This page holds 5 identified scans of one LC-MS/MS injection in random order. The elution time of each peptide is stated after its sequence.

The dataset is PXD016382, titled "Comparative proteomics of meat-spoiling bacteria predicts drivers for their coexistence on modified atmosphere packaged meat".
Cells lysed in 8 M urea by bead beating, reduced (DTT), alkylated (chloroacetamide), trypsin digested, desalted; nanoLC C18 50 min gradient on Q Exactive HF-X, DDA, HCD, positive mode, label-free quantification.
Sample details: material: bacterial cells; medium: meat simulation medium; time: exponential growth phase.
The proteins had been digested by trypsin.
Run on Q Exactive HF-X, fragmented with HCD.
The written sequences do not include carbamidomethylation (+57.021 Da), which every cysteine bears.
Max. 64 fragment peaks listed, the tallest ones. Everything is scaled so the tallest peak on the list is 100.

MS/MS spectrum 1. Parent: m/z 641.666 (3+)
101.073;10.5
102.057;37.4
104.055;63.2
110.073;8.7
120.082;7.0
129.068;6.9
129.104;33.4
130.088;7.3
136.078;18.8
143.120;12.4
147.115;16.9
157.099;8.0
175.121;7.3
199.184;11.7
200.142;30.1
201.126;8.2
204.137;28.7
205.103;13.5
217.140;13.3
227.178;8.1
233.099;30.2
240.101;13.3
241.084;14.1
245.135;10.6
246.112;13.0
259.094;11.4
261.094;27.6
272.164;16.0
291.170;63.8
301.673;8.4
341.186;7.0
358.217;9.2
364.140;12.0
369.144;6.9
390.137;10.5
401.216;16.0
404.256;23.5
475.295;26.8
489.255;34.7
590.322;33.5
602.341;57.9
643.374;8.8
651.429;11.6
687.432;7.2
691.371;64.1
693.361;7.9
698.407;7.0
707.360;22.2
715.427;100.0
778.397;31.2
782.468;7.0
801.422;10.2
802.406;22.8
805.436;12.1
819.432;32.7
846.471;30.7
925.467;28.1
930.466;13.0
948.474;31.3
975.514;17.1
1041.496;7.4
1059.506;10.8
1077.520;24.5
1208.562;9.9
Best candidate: KM(ox)NVLLMEEQTDALSGK
Confidence in the match: 0.99
Alternative assignments: n/a
Marked peaks:
101.073;10.5 = Q immonium
102.057;37.4 = E immonium
104.055;63.2 = M immonium
110.073;8.7 = ?
120.082;7.0 = ?
129.068;6.9 = ?
129.104;33.4 = y1-H2O
130.088;7.3 = y1-NH3
136.078;18.8 = ?
143.120;12.4 = ?
147.115;16.9 = y1
157.099;8.0 = ?
175.121;7.3 = ?
199.184;11.7 = internal-LL-CO
200.142;30.1 = ?
201.126;8.2 = internal-LS
204.137;28.7 = y2
205.103;13.5 = ?
217.140;13.3 = internal-LM-CO
227.178;8.1 = internal-LL
233.099;30.2 = internal-ME-CO
240.101;13.3 = ?
241.084;14.1 = internal-EE-H2O
245.135;10.6 = internal-LM
246.112;13.0 = ?
259.094;11.4 = internal-EE
261.094;27.6 = internal-ME
272.164;16.0 = internal-ALS
291.170;63.8 = y3
301.673;8.4 = b5^2
341.186;7.0 = ?
358.217;9.2 = b6^2
364.140;12.0 = ?
369.144;6.9 = ?
390.137;10.5 = internal-MEE
401.216;16.0 = y8-H2O^2
404.256;23.5 = y4
475.295;26.8 = y5
489.255;34.7 = b4
590.322;33.5 = y6
602.341;57.9 = b5
643.374;8.8 = ?
651.429;11.6 = b6-CH4SO
687.432;7.2 = a6
691.371;64.1 = y7
693.361;7.9 = ?
698.407;7.0 = b6-NH3
707.360;22.2 = ?
715.427;100.0 = b6
778.397;31.2 = ?
782.468;7.0 = b7-CH4SO
801.422;10.2 = y8-H2O
802.406;22.8 = y8-NH3
805.436;12.1 = ?
819.432;32.7 = y8
846.471;30.7 = b7
925.467;28.1 = ?
930.466;13.0 = y9-H2O
948.474;31.3 = y9
975.514;17.1 = b8
1041.496;7.4 = ?
1059.506;10.8 = y10-H2O
1077.520;24.5 = y10
1208.562;9.9 = y11
tR = 44.6 min

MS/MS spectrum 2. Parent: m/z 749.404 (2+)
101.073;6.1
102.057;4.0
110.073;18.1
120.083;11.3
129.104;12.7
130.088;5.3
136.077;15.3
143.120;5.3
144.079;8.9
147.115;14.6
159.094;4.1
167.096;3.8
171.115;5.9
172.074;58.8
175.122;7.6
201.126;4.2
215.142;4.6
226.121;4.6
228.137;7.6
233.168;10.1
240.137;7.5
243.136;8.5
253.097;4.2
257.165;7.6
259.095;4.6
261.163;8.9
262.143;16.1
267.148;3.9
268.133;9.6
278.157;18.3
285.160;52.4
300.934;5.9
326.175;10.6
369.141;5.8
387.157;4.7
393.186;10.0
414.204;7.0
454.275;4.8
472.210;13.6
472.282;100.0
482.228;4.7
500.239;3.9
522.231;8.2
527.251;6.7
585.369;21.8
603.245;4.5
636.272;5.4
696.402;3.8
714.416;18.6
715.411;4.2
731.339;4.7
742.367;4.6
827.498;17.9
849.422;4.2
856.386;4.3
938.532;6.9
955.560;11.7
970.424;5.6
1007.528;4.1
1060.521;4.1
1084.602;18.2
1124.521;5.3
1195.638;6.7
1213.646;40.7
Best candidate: NGIEEQLELPLDK
Confidence in the match: 0.99
Alternative assignments: n/a
Marked peaks:
101.073;6.1 = Q immonium
102.057;4.0 = E immonium
110.073;18.1 = ?
120.083;11.3 = ?
129.104;12.7 = y1-H2O
130.088;5.3 = y1-NH3
136.077;15.3 = ?
143.120;5.3 = internal-GI-CO
144.079;8.9 = a2
147.115;14.6 = y1
159.094;4.1 = ?
167.096;3.8 = ?
171.115;5.9 = internal-GI
172.074;58.8 = b2
175.122;7.6 = ?
201.126;4.2 = ?
215.142;4.6 = internal-IE-CO
226.121;4.6 = ?
228.137;7.6 = ?
233.168;10.1 = ?
240.137;7.5 = ?
243.136;8.5 = internal-IE
253.097;4.2 = ?
257.165;7.6 = a3
259.095;4.6 = internal-EE
261.163;8.9 = ?
262.143;16.1 = y2
267.148;3.9 = b3-H2O
268.133;9.6 = b3-NH3
278.157;18.3 = ?
285.160;52.4 = b3
300.934;5.9 = ?
326.175;10.6 = internal-PLD
369.141;5.8 = ?
387.157;4.7 = internal-EEQ
393.186;10.0 = ?
414.204;7.0 = b4
454.275;4.8 = y4-H2O
472.210;13.6 = ?
472.282;100.0 = y4
482.228;4.7 = ?
500.239;3.9 = internal-IEEQ
522.231;8.2 = ?
527.251;6.7 = ?
585.369;21.8 = y5
603.245;4.5 = ?
636.272;5.4 = ?
696.402;3.8 = y6-H2O
714.416;18.6 = y6
715.411;4.2 = ?
731.339;4.7 = ?
742.367;4.6 = ?
827.498;17.9 = y7
849.422;4.2 = ?
856.386;4.3 = ?
938.532;6.9 = y8-NH3
955.560;11.7 = y8
970.424;5.6 = ?
1007.528;4.1 = ?
1060.521;4.1 = ?
1084.602;18.2 = y9
1124.521;5.3 = ?
1195.638;6.7 = y10-H2O
1213.646;40.7 = y10
tR = 53.1 min

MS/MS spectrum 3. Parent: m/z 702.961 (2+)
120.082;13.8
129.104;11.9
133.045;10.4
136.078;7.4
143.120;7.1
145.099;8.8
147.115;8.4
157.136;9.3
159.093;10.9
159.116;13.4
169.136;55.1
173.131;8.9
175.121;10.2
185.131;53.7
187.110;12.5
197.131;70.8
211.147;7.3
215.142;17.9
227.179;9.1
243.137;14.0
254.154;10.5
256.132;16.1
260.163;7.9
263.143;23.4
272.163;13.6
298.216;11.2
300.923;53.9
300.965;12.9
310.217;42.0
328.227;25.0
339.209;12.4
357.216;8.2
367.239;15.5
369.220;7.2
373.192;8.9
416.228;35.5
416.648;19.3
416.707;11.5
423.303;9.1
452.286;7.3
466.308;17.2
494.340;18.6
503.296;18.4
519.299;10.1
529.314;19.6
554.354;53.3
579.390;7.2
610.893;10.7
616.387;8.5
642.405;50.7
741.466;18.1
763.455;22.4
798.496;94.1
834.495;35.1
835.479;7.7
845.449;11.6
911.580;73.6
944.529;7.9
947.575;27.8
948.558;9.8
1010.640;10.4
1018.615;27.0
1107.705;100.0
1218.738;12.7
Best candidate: LAIPVIGVILPGSR
Confidence in the match: 0.99
Alternative assignments: n/a
Marked peaks:
120.082;13.8 = ?
129.104;11.9 = ?
133.045;10.4 = ?
136.078;7.4 = ?
143.120;7.1 = ?
145.099;8.8 = ?
147.115;8.4 = ?
157.136;9.3 = a2
159.093;10.9 = ?
159.116;13.4 = ?
169.136;55.1 = internal-PV-CO
173.131;8.9 = ?
175.121;10.2 = y1
185.131;53.7 = b2
187.110;12.5 = ?
197.131;70.8 = internal-PV
211.147;7.3 = internal-IP
215.142;17.9 = ?
227.179;9.1 = internal-IL
243.137;14.0 = ?
254.154;10.5 = ?
256.132;16.1 = ?
260.163;7.9 = ?
263.143;23.4 = ?
272.163;13.6 = ?
298.216;11.2 = b3
300.923;53.9 = ?
300.965;12.9 = ?
310.217;42.0 = internal-IPV
328.227;25.0 = ?
339.209;12.4 = ?
357.216;8.2 = ?
367.239;15.5 = internal-PVIG
369.220;7.2 = ?
373.192;8.9 = ?
416.228;35.5 = y4
416.648;19.3 = ?
416.707;11.5 = ?
423.303;9.1 = internal-IPVI
452.286;7.3 = ?
466.308;17.2 = internal-PVIGV
494.340;18.6 = b5
503.296;18.4 = ?
519.299;10.1 = ?
529.314;19.6 = y5
554.354;53.3 = y11^2
579.390;7.2 = internal-PVIGVI
610.893;10.7 = y12^2
616.387;8.5 = ?
642.405;50.7 = y6
741.466;18.1 = y7
763.455;22.4 = ?
798.496;94.1 = y8
834.495;35.1 = ?
835.479;7.7 = ?
845.449;11.6 = ?
911.580;73.6 = y9
944.529;7.9 = ?
947.575;27.8 = ?
948.558;9.8 = ?
1010.640;10.4 = y10
1018.615;27.0 = ?
1107.705;100.0 = y11
1218.738;12.7 = ?
tR = 66.7 min

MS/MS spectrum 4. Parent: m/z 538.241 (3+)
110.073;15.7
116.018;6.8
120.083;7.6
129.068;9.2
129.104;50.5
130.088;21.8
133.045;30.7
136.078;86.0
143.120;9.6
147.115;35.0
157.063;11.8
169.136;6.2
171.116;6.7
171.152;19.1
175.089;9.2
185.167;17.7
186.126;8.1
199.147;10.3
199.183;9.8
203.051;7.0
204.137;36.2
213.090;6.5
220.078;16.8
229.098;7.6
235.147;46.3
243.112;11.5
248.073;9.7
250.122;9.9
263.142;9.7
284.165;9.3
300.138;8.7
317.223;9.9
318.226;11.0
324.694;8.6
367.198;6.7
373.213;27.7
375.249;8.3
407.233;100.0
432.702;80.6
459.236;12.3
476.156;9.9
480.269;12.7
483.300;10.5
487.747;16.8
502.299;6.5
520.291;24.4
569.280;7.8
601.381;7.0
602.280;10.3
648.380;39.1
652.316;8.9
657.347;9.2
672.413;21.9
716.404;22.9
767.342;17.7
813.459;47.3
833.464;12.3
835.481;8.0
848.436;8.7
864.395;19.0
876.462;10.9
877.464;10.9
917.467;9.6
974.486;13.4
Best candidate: CSNNYGPYHFPEK
Confidence in the match: 0.99
Alternative assignments: n/a
Marked peaks:
110.073;15.7 = H immonium
116.018;6.8 = ?
120.083;7.6 = F immonium
129.068;9.2 = ?
129.104;50.5 = y1-H2O
130.088;21.8 = y1-NH3
133.045;30.7 = a1
136.078;86.0 = Y immonium
143.120;9.6 = ?
147.115;35.0 = y1
157.063;11.8 = ?
169.136;6.2 = ?
171.116;6.7 = ?
171.152;19.1 = ?
175.089;9.2 = ?
185.167;17.7 = ?
186.126;8.1 = ?
199.147;10.3 = ?
199.183;9.8 = ?
203.051;7.0 = ?
204.137;36.2 = ?
213.090;6.5 = ?
220.078;16.8 = a2
229.098;7.6 = ?
235.147;46.3 = ?
243.112;11.5 = ?
248.073;9.7 = b2
250.122;9.9 = ?
263.142;9.7 = ?
284.165;9.3 = ?
300.138;8.7 = ?
317.223;9.9 = ?
318.226;11.0 = ?
324.694;8.6 = ?
367.198;6.7 = ?
373.213;27.7 = y3
375.249;8.3 = ?
407.233;100.0 = ?
432.702;80.6 = ?
459.236;12.3 = y7^2
476.156;9.9 = ?
480.269;12.7 = ?
483.300;10.5 = ?
487.747;16.8 = y8^2
502.299;6.5 = ?
520.291;24.4 = ?
569.280;7.8 = y9^2
601.381;7.0 = ?
602.280;10.3 = ?
648.380;39.1 = ?
652.316;8.9 = ?
657.347;9.2 = y5
672.413;21.9 = ?
716.404;22.9 = ?
767.342;17.7 = ?
813.459;47.3 = ?
833.464;12.3 = ?
835.481;8.0 = ?
848.436;8.7 = ?
864.395;19.0 = ?
876.462;10.9 = ?
877.464;10.9 = ?
917.467;9.6 = y7
974.486;13.4 = y8
tR = 37.7 min

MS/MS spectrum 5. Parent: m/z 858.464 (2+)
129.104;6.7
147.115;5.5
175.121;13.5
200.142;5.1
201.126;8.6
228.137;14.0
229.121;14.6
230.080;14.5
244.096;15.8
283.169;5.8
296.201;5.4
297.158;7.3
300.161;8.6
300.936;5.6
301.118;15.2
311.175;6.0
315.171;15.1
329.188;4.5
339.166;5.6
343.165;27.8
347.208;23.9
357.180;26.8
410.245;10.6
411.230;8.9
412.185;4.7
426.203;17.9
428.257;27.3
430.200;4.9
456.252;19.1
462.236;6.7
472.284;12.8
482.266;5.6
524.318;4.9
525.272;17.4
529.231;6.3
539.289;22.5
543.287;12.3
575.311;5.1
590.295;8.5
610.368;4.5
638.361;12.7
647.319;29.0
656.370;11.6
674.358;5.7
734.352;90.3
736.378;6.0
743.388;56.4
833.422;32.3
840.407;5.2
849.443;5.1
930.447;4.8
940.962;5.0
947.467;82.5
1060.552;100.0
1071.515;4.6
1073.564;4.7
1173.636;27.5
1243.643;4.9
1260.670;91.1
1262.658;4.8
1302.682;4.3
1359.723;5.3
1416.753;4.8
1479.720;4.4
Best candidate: LDAGVSILNVSGGADTAR
Confidence in the match: 0.99
Alternative assignments: n/a
Marked peaks:
129.104;6.7 = ?
147.115;5.5 = ?
175.121;13.5 = y1
200.142;5.1 = internal-LN-CO
201.126;8.6 = a2
228.137;14.0 = internal-LN
229.121;14.6 = b2
230.080;14.5 = ?
244.096;15.8 = internal-DAG
283.169;5.8 = ?
296.201;5.4 = ?
297.158;7.3 = ?
300.161;8.6 = b3
300.936;5.6 = ?
301.118;15.2 = internal-GGAD
311.175;6.0 = ?
315.171;15.1 = internal-AGVS
329.188;4.5 = a4
339.166;5.6 = ?
343.165;27.8 = internal-DAGV
347.208;23.9 = y3
357.180;26.8 = b4
410.245;10.6 = ?
411.230;8.9 = ?
412.185;4.7 = ?
426.203;17.9 = ?
428.257;27.3 = a5
430.200;4.9 = ?
456.252;19.1 = b5
462.236;6.7 = y4
472.284;12.8 = ?
482.266;5.6 = ?
524.318;4.9 = ?
525.272;17.4 = b6-H2O
529.231;6.3 = ?
539.289;22.5 = ?
543.287;12.3 = b6
575.311;5.1 = ?
590.295;8.5 = y6
610.368;4.5 = ?
638.361;12.7 = b7-H2O
647.319;29.0 = y7
656.370;11.6 = b7
674.358;5.7 = ?
734.352;90.3 = y8
736.378;6.0 = ?
743.388;56.4 = ?
833.422;32.3 = y9
840.407;5.2 = ?
849.443;5.1 = ?
930.447;4.8 = y10-NH3
940.962;5.0 = ?
947.467;82.5 = y10
1060.552;100.0 = y11
1071.515;4.6 = ?
1073.564;4.7 = ?
1173.636;27.5 = y12
1243.643;4.9 = y13-NH3
1260.670;91.1 = y13
1262.658;4.8 = ?
1302.682;4.3 = ?
1359.723;5.3 = ?
1416.753;4.8 = y15
1479.720;4.4 = ?
tR = 50.9 min